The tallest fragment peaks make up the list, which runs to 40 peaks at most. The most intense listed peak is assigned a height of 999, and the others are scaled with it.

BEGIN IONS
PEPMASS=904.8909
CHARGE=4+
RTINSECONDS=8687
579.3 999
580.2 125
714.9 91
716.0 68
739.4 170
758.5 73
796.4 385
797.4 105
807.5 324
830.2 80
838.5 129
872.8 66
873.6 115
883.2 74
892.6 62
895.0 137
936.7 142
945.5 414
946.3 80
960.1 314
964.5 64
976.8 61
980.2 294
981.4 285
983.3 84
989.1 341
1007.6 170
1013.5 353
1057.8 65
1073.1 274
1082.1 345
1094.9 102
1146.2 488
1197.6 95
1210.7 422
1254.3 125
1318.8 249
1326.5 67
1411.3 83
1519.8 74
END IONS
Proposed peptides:
1. (+229.16)-IEPC(+57.02)GHLMC(+57.02)TSC(+57.02)LTSWQESEGQGC(+57.02)PFC(+57.02)R - almost certain
Modified residues: a TMT 6/10/11-plex tag on the N-terminus, carbamidomethylation on C4, carbamidomethylation on C9, carbamidomethylation on C12, carbamidomethylation on C24 and carbamidomethylation on C27
Formula: C146[13C]4H231N42[15N]O49S6
Monoisotopic mass: 3615.5335 Da
Precursor mass error: +0.3 ppm
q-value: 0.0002
Protein: E3 ubiquitin-protein ligase CBL (CBL, P22681)
Taxon: Homo sapiens
Annotated peaks: 579.3: y4, 580.2: y4 isotope, 714.9: b10^2, 739.4: y5, 796.4: y6, 797.4: y6 isotope, 838.5: b12^2, 895.0: b13^2, 936.7: b14-H2O^2, 945.5: b14^2, 964.5: y8-NH3, 980.2: b15-H2O^2, 981.4: y8, 989.1: b15^2, 1073.1: b16-H2O^2, 1082.1: b16^2, 1094.9: y18^2, 1146.2: b17^2, 1197.6: y10, 1210.7: b18^2, 1254.3: b19^2, 1318.8: b20^2, 1326.5: y11, 1411.3: b22^2, 1519.8: b24^2

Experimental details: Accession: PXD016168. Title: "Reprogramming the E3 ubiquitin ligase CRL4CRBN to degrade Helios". The material is from Homo sapiens. Recorded for this sample: run type: fraction series; strain: Jurkat; material: cells; health: T-cell acute lymphoblastic leukemia cell line; time: 4 hours; tmt channels: vehicle (DMSO) x3, ALV1 1 µM, ALV2 1 µM; fraction: 22. Digestion of the proteins employed trypsin. Fragmentation by CID; spectra measured on Orbitrap Fusion Lumos. Fragment m/z values are accurate only to about 0.5.